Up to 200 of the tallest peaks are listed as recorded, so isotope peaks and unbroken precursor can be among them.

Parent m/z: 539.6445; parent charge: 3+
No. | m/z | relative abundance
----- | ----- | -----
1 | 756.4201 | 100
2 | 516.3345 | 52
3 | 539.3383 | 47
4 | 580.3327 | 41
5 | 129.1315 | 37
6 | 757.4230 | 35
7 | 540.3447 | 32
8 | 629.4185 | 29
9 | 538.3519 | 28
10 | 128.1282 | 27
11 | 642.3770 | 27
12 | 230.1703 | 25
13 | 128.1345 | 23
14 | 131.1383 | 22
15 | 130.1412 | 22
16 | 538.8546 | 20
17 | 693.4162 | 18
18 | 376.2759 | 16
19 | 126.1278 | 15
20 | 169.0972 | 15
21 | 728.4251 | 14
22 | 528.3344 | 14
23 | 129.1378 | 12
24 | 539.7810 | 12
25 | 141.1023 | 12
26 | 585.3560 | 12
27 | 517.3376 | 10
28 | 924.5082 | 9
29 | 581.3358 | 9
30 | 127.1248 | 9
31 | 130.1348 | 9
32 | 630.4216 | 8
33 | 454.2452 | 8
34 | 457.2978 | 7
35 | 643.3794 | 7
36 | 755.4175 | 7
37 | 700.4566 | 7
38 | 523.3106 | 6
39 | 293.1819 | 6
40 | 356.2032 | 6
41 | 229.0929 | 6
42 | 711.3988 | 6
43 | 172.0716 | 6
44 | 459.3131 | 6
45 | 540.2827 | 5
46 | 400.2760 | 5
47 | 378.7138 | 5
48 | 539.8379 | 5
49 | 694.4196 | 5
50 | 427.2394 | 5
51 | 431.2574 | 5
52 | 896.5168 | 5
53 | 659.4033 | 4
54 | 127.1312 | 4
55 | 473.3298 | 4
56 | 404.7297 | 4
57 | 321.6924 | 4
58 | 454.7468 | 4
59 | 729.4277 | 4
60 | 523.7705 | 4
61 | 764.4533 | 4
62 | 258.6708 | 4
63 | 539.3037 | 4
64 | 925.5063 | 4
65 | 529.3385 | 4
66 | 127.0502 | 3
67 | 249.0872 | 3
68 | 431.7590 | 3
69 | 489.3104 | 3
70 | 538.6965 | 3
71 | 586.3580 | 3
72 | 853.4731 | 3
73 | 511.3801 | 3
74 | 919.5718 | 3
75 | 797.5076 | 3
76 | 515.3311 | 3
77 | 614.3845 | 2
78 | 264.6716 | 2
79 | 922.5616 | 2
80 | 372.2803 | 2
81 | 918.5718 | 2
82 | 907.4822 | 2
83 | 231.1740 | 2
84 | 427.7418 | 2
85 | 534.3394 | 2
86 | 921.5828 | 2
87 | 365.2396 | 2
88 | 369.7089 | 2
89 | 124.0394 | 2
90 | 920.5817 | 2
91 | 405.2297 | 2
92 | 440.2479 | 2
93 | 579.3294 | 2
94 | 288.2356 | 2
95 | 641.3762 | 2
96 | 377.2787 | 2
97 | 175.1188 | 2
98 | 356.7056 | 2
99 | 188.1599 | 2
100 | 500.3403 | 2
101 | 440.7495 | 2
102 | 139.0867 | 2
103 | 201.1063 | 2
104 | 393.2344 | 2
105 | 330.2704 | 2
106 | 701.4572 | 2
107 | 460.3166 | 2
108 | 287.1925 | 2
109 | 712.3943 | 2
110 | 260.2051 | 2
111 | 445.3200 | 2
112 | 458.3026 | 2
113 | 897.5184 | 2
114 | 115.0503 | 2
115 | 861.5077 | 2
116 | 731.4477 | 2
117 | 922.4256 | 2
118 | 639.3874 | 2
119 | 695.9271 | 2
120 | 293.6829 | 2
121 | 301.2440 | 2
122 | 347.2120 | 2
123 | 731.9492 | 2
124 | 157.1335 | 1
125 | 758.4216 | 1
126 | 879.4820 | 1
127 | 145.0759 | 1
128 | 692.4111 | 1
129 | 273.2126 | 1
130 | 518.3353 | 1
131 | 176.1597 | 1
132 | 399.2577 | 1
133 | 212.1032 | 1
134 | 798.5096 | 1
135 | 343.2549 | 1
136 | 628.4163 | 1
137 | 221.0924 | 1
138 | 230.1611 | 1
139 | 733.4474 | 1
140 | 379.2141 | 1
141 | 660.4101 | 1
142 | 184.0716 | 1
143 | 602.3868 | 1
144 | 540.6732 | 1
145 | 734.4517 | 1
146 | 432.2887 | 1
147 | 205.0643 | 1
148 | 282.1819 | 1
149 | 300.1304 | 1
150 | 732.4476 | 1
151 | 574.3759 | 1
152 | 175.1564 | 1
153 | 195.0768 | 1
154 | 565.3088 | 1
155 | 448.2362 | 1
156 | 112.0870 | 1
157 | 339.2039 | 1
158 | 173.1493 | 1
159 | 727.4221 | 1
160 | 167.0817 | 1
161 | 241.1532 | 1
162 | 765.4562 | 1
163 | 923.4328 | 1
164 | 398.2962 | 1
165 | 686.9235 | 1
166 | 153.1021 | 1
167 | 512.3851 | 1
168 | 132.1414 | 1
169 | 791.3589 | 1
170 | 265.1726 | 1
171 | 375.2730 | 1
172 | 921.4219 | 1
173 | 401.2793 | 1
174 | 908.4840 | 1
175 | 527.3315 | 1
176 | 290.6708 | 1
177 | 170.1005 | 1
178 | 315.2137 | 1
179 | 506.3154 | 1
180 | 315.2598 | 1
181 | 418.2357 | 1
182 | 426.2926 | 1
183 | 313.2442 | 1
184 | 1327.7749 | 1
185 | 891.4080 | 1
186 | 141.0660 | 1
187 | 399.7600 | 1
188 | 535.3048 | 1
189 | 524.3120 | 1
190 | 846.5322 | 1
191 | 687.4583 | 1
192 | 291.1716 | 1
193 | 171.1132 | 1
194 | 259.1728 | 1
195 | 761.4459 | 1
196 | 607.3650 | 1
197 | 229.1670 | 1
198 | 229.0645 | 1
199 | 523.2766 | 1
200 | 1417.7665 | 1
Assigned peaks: 376.2759: y1, 523.3106: y2, 580.3327: y3, 290.6708: y3^2, 693.4162: y4, 347.2120: y4^2, 764.4533: y5, 861.5077: y6, 431.2574: y6^2, 287.1925: b1, 400.2760: b2, 457.2978: b3, 528.3344: b4, 585.3560: b5, 642.3770: b6, 756.4201: b7, 853.4731: b8, 924.5082: b9, 459.3131: y2-CH4SO, 516.3345: y3-CH4SO, 258.6708: y3-CH4SO^2, 629.4185: y4-CH4SO, 315.2137: y4-CH4SO^2, 700.4566: y5-CH4SO, 797.5076: y6-CH4SO, 399.2577: y6-CH4SO^2, 907.4822: b9-NH3, 372.2803: a2, 500.3403: a4, 614.3845: a6, 728.4251: a7, 896.5168: a9, 115.0503: internal GG, 141.1023: internal PA-CO, 169.0972: internal PA, 171.1132: internal LG, 172.0716: internal GN, 205.0643: internal GM(+15.99), 212.1032: internal NP, 229.0929: internal GGN, 282.1819: internal PAI, 300.1304: internal AGGN, 339.2039: internal PAIG, 230.1703: whole tag, 126.1278: reporter ion, 127.1248: reporter ion, 127.1312: reporter ion, 128.1282: reporter ion, 128.1345: reporter ion, 129.1315: reporter ion, 129.1378: reporter ion, 130.1348: reporter ion, 130.1412: reporter ion, 131.1383: reporter ion, 132.1414: reporter ion iso1, 170.1005: internal PA iso1, 231.1740: whole tag iso1, 259.1728: y3-CH4SO^2 iso1, 377.2787: y1 iso1, 399.7600: y6-CH4SO^2 iso1, 401.2793: b2 iso1, 431.7590: y6^2 iso1, 458.3026: b3 iso1, 460.3166: y2-CH4SO iso1, 517.3376: y3-CH4SO iso1, 518.3353: y3-CH4SO iso2, 524.3120: y2 iso1, 529.3385: b4 iso1, 581.3358: y3 iso1, 586.3580: b5 iso1, 630.4216: y4-CH4SO iso1, 643.3794: b6 iso1, 694.4196: y4 iso1, 701.4572: y5-CH4SO iso1, 729.4277: a7 iso1, 757.4230: b7 iso1, 758.4216: b7 iso2, 765.4562: y5 iso1, 798.5096: y6-CH4SO iso1, 897.5184: a9 iso1, 908.4840: b9-NH3 iso1, 925.5063: b9 iso1
Putative peptide: (+229.16)-GLGAGGNPAIGM(+15.99)K(+229.16) 0.99
Modifications: a TMT 6/10/11-plex tag on the N-terminus, oxidation on M12 and a TMT 6/10/11-plex tag on K13
Formula: C64[13C]8H123N17[15N]2O20S
Calculated mass: 1615.9122 Da
Error: -0.3 ppm
Share of listed intensity explained: 68%
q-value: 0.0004
Protein: Cell division protein FtsZ (ftsZ, O85785)
Taxon: Synechococcus elongatus
Residues whose order the peaks leave open: none

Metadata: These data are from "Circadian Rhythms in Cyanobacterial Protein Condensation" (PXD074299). Sample: Synechococcus elongatus PCC 7942 = FACHB-805. Sample conditions: strain: PCC 7942; time: dusk; extract: soluble supernatant fraction. Protein digestion was performed with trypsin. For these measurements the instrument was Orbitrap Fusion Lumos and fragmentation was done by HCD.